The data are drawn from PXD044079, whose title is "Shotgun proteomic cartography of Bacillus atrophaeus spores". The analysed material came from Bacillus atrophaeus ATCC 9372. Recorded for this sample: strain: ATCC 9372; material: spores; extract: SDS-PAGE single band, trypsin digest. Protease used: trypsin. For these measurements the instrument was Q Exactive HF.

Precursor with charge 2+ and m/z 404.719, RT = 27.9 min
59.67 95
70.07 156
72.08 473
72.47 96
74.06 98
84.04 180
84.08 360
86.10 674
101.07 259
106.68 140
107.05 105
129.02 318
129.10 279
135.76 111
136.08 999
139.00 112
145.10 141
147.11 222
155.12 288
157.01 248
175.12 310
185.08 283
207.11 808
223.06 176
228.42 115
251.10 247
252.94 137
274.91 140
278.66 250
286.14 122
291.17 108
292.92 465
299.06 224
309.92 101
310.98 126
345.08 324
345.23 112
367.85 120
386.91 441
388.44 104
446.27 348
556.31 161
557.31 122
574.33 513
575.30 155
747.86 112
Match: AYQTGLR [very likely]
Modified residues: none
Molecular formula: C35H57N11O11
Monoisotopic mass: 807.4239 Da
Intensity explained: 42%
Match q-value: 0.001
Observed mass: 807.423 Da
Fragment matches: immonium T = 74.06 | immonium Q-NH3 = 84.04 | immonium L/I = 86.10 | immonium Q = 101.07 | immonium Y = 136.08 | y1 = 175.12 | a2 = 207.11 | y5-H2O++ = 278.66 | y3 = 345.23 | y4 = 446.27 | y5-H2O = 556.31 | y5-NH3 = 557.31 | y5 = 574.33